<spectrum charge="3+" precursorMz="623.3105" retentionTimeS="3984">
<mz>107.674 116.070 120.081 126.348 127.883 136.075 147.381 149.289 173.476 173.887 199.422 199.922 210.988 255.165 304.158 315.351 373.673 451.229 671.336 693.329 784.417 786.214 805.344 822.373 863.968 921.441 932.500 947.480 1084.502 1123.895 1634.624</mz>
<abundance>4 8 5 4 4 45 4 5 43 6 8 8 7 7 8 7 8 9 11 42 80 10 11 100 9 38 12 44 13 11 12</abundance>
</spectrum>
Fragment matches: 304.158 -> y2 | 451.229 -> y3 | 693.329 -> y5 | 822.373 -> y6 | 921.441 -> y7 | 1084.502 -> y8 | 671.336 -> b6 | 784.417 -> b7 | 947.480 -> b8 | 805.344 -> y6-NH3 | 120.081 -> imm F | 136.075 -> imm Y
Interpretation: KDENLALYVENQFRE
Chance of being right: 99%
PTMs: none | Elemental formula: C82H126N22O28 | Precursor mass error: -0.8 ppm | Backbone bonds with an ion: 7 of 14 | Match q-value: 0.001 | Species: Homo sapiens | Neutral mass: 1866.910 Da | Order taken from the database: K1-A6, N11-Q12, R14-E15

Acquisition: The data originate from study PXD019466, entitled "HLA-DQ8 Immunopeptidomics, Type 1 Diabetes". Source species: Homo sapiens. Sample details: material: B lymphoblastoid cells (EBV-transformed), HLA-DQ8 immunopurified peptides; extract: anti-HLA-DQ immunoaffinity, acid elution. Prep note: protease digestion skipped. Instrument = Orbitrap Fusion.